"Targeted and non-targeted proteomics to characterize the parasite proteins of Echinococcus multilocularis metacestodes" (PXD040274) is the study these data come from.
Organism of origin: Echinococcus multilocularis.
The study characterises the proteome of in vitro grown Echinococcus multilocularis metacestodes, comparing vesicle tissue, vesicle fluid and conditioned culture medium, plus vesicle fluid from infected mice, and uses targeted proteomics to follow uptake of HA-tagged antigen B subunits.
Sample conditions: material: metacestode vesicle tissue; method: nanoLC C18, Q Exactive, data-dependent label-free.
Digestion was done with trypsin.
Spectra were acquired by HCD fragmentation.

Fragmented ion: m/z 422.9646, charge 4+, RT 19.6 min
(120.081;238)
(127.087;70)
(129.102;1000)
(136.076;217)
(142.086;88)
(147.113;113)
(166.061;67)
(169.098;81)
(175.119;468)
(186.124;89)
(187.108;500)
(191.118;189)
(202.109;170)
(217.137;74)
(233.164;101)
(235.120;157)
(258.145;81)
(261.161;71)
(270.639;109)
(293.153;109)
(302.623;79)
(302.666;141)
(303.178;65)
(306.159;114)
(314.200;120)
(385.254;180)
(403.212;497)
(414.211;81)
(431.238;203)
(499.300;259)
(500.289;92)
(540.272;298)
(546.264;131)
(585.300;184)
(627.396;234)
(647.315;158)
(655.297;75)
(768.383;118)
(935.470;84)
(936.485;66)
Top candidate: DVKPHNVMIDHPMR (strong)
Elemental formula: C72H117N23O20S2
Calculated monoisotopic mass: 1687.8287 Da
Precursor error: +0.4 ppm
Matched intensity: 33%
Source protein: non-specific serine/threonine protein kinase (EmuJ_000457900, A0A068XY46)
Observed mass: 1687.829 Da
Order not shown by the fragments: D1-M8
What each peak is: 175.119 -> y1 | 187.108 -> a2 | 202.109 -> y3++ | 270.639 -> y4++ | 306.159 -> y2 | 403.212 -> y3 | 540.272 -> y4 | 655.297 -> y5 | 768.383 -> y6